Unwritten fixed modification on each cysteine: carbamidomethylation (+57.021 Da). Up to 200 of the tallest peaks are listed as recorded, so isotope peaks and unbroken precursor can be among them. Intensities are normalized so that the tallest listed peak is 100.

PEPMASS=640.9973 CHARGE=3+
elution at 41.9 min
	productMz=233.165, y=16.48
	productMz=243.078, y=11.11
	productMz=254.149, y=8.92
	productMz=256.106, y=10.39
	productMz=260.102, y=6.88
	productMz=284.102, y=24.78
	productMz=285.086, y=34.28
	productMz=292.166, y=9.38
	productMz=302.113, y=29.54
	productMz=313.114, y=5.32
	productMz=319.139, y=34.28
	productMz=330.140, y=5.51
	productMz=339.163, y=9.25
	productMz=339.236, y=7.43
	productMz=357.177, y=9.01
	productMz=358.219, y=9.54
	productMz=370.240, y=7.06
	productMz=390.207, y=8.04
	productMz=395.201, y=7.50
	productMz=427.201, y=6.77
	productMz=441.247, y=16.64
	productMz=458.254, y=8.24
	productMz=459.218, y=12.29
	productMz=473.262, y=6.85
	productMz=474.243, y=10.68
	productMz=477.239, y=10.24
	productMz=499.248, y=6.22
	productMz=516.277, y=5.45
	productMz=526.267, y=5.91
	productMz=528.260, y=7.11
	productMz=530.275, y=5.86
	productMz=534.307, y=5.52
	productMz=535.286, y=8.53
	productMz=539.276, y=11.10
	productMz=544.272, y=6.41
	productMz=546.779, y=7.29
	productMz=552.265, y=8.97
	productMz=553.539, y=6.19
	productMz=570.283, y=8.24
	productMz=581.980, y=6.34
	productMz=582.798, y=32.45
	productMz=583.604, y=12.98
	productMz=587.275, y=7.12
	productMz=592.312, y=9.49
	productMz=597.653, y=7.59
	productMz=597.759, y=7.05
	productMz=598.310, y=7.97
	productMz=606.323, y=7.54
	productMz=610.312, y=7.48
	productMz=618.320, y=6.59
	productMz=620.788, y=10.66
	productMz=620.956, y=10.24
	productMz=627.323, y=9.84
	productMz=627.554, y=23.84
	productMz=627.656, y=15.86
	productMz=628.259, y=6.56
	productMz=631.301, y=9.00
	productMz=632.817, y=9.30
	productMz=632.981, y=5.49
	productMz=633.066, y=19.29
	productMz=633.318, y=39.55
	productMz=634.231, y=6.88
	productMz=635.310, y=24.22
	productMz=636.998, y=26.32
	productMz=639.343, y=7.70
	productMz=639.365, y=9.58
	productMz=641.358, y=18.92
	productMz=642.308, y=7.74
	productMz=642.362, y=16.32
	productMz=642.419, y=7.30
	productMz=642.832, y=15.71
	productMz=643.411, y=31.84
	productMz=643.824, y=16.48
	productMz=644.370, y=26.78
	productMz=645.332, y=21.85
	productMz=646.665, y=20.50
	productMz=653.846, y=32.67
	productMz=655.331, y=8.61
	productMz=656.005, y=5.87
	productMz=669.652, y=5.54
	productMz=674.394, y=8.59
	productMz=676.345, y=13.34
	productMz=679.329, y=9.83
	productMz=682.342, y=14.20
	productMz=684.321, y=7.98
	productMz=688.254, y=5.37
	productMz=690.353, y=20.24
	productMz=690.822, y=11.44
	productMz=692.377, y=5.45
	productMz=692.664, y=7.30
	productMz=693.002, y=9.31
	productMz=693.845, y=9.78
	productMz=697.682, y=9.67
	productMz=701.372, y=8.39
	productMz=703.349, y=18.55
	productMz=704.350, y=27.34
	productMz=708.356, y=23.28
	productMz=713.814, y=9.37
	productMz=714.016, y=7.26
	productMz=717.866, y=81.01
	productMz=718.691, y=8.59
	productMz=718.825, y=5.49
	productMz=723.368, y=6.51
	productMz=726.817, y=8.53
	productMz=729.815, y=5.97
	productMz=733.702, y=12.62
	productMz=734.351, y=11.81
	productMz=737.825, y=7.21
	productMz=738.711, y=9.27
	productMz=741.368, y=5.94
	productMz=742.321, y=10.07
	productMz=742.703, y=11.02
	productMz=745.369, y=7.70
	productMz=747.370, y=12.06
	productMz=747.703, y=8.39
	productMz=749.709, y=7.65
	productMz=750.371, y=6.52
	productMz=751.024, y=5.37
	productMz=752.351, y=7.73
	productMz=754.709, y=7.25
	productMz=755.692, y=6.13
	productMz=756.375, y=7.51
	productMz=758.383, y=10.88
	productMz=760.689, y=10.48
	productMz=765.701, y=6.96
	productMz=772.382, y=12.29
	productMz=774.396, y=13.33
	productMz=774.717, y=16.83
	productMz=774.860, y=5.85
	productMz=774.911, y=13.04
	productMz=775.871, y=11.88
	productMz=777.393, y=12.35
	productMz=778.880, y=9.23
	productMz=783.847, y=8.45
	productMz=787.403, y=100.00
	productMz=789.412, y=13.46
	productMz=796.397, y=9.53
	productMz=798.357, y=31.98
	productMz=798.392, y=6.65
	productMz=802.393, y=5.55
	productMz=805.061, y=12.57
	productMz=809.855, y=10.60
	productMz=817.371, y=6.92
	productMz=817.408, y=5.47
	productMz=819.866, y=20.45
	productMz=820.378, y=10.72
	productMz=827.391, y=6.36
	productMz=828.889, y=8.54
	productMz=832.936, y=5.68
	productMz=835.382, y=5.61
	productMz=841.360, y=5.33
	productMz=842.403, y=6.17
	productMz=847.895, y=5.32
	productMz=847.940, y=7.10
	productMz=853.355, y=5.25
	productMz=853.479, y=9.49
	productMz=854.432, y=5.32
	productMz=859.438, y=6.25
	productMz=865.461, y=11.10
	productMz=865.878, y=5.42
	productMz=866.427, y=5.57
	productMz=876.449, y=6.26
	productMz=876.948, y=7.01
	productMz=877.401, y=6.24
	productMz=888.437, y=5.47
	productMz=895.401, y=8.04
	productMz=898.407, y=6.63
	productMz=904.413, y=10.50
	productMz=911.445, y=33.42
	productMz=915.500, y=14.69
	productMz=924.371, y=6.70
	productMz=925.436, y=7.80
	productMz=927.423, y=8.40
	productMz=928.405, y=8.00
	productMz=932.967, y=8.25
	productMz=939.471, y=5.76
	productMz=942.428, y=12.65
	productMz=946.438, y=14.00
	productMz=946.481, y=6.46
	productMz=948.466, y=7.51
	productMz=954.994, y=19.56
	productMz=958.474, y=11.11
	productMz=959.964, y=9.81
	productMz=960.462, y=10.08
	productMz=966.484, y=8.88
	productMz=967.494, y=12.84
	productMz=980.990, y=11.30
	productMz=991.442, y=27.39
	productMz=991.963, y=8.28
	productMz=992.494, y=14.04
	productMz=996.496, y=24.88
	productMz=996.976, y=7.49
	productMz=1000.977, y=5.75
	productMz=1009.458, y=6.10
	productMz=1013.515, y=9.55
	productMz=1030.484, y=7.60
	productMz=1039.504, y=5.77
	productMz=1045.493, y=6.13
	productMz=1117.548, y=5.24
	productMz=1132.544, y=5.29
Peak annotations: 390.207 = y3 | 477.239 = y4 | 690.353 = y6 | 787.403 = y7 | 915.500 = y8 | 458.254 = y8++ | 717.866 = y12++ | 847.940 = y14++ | 1117.548 = b9-NH3
Top hit: EPFIENLYKPNVSQSR, highly likely
Modified residues: none; Calculated monoisotopic mass: 1919.9741 Da; Precursor mass error: -2.1 ppm; Share of listed intensity explained: 11%; Cleavages seen: 7 of 15; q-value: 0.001; Observed mass: 1919.970 Da; Order not fixed by the main ion series: E1-P2, F3-I4, E5-Y8, N11-V12, Q14-R16

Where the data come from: Organism(s): Arabidopsis thaliana. Sample conditions: extract: IgG bead affinity purification, in-gel tryptic digest. Proteolysis was carried out with trypsin. What were the spectra measured on? maXis.